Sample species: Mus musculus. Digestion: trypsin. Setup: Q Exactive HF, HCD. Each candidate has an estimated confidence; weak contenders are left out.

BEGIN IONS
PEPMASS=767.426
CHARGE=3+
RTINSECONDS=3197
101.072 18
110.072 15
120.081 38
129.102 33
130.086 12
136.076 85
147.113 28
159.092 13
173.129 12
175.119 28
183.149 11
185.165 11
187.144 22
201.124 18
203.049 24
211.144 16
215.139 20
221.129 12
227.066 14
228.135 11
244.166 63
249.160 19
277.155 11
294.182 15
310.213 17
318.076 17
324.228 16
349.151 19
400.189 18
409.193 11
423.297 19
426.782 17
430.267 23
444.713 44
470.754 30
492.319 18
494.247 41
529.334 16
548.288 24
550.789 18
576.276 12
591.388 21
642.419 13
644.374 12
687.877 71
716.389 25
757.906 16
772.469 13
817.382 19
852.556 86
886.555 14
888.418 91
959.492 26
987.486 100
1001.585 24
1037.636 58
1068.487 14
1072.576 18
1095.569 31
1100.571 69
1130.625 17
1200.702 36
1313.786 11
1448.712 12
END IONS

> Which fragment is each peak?
147.113 -> y1 +K, 244.166 -> y2 +P, 430.267 -> y4 +SV, 529.334 -> y5 +V, 642.419 -> y6 +L, 852.556 -> y8 +PL, 426.782 -> y8 2+, 1037.636 -> y10 +GQ, 1200.702 -> y11 +Y, 1313.786 -> y12 +L, 817.382 -> b9, 409.193 -> b9 2+, 888.418 -> b10 +A, 444.713 -> b10 2+, 987.486 -> b11 +V, 494.247 -> b11 2+, 1100.571 -> b12 +L, 550.789 -> b12 2+, 1448.712 -> b15 +YGQ, 129.102 -> y1-H2O, 130.086 -> y1-NH3, 400.189 -> b9-H2O 2+, 959.492 -> a11, 1072.576 -> a12, 183.149 -> internal PL-CO, 211.144 -> internal PL, 228.135 -> internal GAV, 249.160 -> internal LY-CO, 277.155 -> internal LY, 324.228 -> internal PLL, 349.151 -> internal YGQ, 423.297 -> internal PLLV, 101.072 -> imm. Q, 136.076 -> imm. Y

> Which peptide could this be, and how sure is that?
SRPSSASSGAVLYGQPLLVSVPK
Est. probability: 0.99
Next best: none in contention

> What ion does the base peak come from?
The peak at m/z 987.486 comes from b11, that is, the first 11 residues (SRPSSASSGAV), charge 1+.

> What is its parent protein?
Ubiquitin carboxyl-terminal hydrolase 4 (Usp4, P35123), residues 589 to 611.